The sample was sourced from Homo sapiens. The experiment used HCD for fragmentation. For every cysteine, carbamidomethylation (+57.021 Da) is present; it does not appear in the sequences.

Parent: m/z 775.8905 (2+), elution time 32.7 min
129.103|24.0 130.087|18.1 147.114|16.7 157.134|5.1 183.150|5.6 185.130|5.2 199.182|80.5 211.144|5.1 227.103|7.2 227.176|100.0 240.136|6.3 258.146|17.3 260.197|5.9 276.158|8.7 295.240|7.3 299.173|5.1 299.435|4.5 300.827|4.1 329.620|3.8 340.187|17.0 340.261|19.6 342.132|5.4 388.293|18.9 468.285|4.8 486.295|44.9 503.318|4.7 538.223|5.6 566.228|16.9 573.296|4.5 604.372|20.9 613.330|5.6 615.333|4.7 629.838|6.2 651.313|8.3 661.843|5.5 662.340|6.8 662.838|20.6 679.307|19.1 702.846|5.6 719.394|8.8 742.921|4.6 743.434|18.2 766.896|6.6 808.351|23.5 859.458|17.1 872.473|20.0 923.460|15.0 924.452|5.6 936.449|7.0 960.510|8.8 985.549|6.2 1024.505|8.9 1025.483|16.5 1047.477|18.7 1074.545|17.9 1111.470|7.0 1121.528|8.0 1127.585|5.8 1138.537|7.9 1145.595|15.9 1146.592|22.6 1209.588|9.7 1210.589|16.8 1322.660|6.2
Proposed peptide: PEDSHLEKEPLEK [99%]
Modified residues: none
Chemical formula: C67H107N17O25
Monoisotopic mass: 1549.7624 Da
Error: +2.6 ppm
Matched intensity: 39%
Protein match: Succinate dehydrogenase assembly factor 4, mitochondrial (SDHAF4, Q5VUM1)
Residues: 61-73
Organism: Homo sapiens
Neutral mass: 1549.766 Da
Residues whose order the peaks leave open: P1-E2, S4-H5, P10-L11
Fragment matches: y1-H2O 129.103, y1-NH3 130.087, y1 147.114, b2 227.103, y2-H2O 258.146, y2 276.158, int. EPL 340.187, b3 342.132, y4-H2O 468.285, y4 486.295, b5 566.228, y5 615.333, a6 651.313, y11++ 662.838, b6 679.307, b12++ 702.846, y6 743.434, p-H2O++ 766.896, b7 808.351, y7 872.473, b8 936.449, y8 985.549, b9-H2O 1047.477